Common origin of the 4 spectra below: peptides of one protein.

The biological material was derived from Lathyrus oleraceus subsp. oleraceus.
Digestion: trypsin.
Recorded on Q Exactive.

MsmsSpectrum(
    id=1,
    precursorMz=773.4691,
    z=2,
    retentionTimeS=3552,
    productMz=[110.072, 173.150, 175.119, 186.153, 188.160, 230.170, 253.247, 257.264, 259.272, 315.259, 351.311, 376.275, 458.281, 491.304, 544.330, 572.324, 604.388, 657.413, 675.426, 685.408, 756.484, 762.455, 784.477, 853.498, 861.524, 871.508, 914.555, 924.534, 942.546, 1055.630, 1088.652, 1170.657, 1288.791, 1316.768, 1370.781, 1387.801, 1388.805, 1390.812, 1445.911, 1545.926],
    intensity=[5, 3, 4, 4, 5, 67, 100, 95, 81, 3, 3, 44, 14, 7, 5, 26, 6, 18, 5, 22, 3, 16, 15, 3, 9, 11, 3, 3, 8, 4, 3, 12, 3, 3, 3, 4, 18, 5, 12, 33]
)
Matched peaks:
mz,ion
230.17,intact tag
376.28,y_1
458.28,b_1
491.30,y_2
544.33,a_2
572.32,b_2
604.39,y_3
657.41,a_3
675.43,y_4
685.41,b_3
756.48,a_4
762.46,y_5
784.48,b_4
853.50,b_5-H2O
861.52,y_6
871.51,b_5
914.56,a_6
924.53,b_6-H2O
942.55,b_6
1055.63,b_7
1088.65,y_8
1170.66,b_8
1545.93,p
Sequence: [TMT6plex]-K[Succinyl]NIVSALDK[TMT6plex]
Confidence in the match: 90%

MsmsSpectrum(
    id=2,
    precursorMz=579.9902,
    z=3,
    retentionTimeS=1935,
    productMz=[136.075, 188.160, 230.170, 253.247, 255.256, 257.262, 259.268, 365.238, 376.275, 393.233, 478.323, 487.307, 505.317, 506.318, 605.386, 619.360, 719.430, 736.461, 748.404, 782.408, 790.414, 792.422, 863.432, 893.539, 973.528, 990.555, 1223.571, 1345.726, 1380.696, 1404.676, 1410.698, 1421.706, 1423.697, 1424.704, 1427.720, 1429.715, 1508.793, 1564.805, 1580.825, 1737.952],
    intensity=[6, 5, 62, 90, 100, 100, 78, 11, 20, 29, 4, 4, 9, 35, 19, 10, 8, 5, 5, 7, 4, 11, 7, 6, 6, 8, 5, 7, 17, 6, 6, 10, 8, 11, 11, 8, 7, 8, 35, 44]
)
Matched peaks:
mz,ion
136.08,imm(Y)
230.17,intact tag
365.24,a_1
376.28,y_1
393.23,b_1
478.32,a_2
487.31,y_2-H2O
505.32,y_2
506.32,b_2
605.39,b_3
619.36,y_3
719.43,b_4
748.40,y_4
863.43,y_5
973.53,b_6-NH3
990.56,b_6
1345.73,y_9
1737.95,p
Sequence: [TMT6plex]-YLVNRDENEK[TMT6plex]
Confidence in the match: 99%

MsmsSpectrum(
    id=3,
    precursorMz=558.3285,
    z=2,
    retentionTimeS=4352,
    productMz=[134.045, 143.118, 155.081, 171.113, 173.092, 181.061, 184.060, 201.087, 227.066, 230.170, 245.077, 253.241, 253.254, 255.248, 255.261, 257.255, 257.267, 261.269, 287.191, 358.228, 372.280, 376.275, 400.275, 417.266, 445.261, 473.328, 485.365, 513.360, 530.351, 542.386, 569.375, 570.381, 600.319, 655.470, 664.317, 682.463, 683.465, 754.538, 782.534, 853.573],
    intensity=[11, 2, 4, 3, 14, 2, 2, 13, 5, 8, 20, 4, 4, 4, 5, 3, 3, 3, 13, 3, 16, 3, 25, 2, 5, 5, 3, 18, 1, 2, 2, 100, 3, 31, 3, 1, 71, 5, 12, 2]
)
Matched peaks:
mz,ion
134.05,y_1
143.12,int. IG-CO
171.11,int. IG
173.09,int. AE-CO
201.09,int. AE
230.17,intact tag
245.08,y_2-H2O
287.19,b_1
372.28,a_2
400.28,b_2
485.37,a_3
513.36,b_3
542.39,a_4
570.38,b_4
655.47,a_5
683.47,b_5
754.54,a_6
782.53,b_6
853.57,b_7
Sequence: [TMT6plex]-GIIGLVAED
Confidence in the match: 99%

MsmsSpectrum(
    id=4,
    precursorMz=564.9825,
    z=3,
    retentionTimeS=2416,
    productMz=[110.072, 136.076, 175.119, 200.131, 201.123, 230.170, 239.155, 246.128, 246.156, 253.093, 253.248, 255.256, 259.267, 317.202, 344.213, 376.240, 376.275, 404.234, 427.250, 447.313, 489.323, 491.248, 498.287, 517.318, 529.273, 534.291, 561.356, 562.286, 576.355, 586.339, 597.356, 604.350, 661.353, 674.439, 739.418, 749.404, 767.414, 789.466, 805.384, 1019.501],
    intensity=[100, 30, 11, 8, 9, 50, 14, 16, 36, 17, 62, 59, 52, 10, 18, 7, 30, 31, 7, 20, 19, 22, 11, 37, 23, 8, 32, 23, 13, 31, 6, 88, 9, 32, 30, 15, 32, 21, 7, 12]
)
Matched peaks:
mz,ion
110.07,imm(H)
136.08,imm(Y)
201.12,int. SI
230.17,intact tag
253.09,int. HN[Deamidated]
317.20,b_1
376.24,a_2
376.28,y_1
404.23,b_2
447.31,y_2
489.32,a_3
517.32,b_3
561.36,y_3
576.36,a_4
586.34,b_4-H2O
604.35,b_4
674.44,y_4
739.42,a_5
749.40,b_5-H2O
767.41,b_5
789.47,y_5
1019.50,b_7
Sequence: [TMT6plex]-SSISYHN[Deamidated]INAK[TMT6plex]
Confidence in the match: 99%

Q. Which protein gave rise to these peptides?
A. p54 protein (p54, O49927, Pisum sativum).

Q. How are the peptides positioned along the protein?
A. GIIGLVAED (159-167), YLVNRDENEK (189-198), SSISYHNINAK (377-387), KNIVSALDK (433-441).

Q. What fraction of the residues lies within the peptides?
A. Residue count: 39 covered of 483 total (8%).